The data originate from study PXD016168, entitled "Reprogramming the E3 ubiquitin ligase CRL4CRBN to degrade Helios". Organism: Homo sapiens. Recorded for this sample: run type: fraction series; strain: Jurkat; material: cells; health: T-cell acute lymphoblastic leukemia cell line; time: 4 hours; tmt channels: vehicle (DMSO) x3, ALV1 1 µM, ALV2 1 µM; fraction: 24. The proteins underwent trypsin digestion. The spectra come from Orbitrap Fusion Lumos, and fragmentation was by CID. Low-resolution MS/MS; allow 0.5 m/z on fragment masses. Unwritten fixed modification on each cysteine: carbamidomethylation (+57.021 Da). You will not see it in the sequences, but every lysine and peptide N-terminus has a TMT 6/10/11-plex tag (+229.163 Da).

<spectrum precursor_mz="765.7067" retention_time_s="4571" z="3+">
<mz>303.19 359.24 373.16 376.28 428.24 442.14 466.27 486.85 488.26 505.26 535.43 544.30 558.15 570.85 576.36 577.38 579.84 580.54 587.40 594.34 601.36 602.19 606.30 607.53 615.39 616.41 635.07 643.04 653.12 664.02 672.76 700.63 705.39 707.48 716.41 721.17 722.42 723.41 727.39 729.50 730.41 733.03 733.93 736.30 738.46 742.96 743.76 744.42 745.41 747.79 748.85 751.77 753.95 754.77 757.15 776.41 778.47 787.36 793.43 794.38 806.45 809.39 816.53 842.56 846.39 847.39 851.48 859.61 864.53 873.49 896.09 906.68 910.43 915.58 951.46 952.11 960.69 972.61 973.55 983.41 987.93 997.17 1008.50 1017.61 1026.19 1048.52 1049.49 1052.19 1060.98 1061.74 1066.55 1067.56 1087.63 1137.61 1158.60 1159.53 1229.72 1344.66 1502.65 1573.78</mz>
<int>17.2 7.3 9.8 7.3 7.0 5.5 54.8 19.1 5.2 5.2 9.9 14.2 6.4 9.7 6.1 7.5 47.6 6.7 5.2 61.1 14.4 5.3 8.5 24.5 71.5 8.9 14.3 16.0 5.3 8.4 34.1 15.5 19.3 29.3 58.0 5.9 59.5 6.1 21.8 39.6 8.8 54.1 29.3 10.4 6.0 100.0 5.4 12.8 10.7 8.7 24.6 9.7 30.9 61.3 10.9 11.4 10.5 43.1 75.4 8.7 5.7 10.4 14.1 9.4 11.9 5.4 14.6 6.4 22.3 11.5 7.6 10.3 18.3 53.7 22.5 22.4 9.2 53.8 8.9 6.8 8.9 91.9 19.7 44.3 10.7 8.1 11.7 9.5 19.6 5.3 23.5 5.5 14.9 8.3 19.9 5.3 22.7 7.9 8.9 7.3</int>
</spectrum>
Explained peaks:
303.19,y2
359.24,b1
466.27,y3
488.26,b2
570.85,b9-H2O^2
576.36,y4-H2O
577.38,y4-NH3
579.84,b9^2
594.34,y4
601.36,b3
602.19,b3 M+1
615.39,b10^2
664.02,b11-H2O^2
672.76,b11^2
705.39,y5-NH3
707.48,b12-H2O^2
716.41,b12^2
722.42,y5
723.41,y5 M+1
729.50,b4
730.41,b4 M+1
742.96,b13-H2O^2
751.77,b13^2
776.41,y6-NH3
778.47,b14-H2O^2
787.36,b14^2
793.43,y6
794.38,y6 M+1
816.53,b5
842.56,b15-H2O^2
851.48,b15^2
864.53,y7
873.49,b6
906.68,b16-H2O^2
915.58,b16^2
951.46,y8
972.61,b7
973.55,b7 M+1
997.17,b17^2
1048.52,y9-H2O
1049.49,y9-NH3
1052.19,b18-H2O^2
1060.98,b18^2
1066.55,y9
1067.56,y9 M+1
1087.63,b8
1137.61,y10
1158.60,b9
1159.53,b9 M+1
1229.72,b10
1344.66,b11
1502.65,b13
1573.78,b14
ID: EELQSGVDAAN(deam)SAAQQYQR
Estimated confidence: confident
Modifications: deamidation on N11
Molecular formula: C92[13C]4H152N27[15N]O37
Monoisotopic mass: 2294.0978 Da
Intensity explained: 66%
Bonds covered: 18 of 18
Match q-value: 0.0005
Measured neutral mass: 2294.098 Da